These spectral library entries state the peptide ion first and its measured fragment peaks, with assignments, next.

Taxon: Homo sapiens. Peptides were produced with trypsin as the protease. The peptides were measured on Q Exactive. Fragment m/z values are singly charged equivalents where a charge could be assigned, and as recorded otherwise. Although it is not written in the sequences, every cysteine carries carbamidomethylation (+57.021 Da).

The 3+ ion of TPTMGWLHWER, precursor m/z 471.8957
110.071 ... 107 [imm(H)]
113.060 ... 341
121.373 ... 106
131.070 ... 144
150.770 ... 71
158.169 ... 223
159.092 ... 107 [imm(W)]
160.043 ... 162
171.112 ... 352 [a2]
178.053 ... 90
201.123 ... 233
205.101 ... 71
216.571 ... 69
246.990 ... 109
249.989 ... 118
267.998 ... 113
307.825 ... 71
314.152 ... 154 [y4^2]
347.362 ... 80
415.159 ... 91
426.021 ... 999
453.180 ... 235
454.156 ... 639
490.238 ... 97 [y3]
557.764 ... 218 [y8^2]
608.791 ... 89
627.291 ... 211 [y4]
632.659 ... 218
661.067 ... 110
702.328 ... 72
740.381 ... 119 [y5]
983.467 ... 189
1055.019 ... 84
1312.618 ... 231 [y10]
Confidence in the match: 99%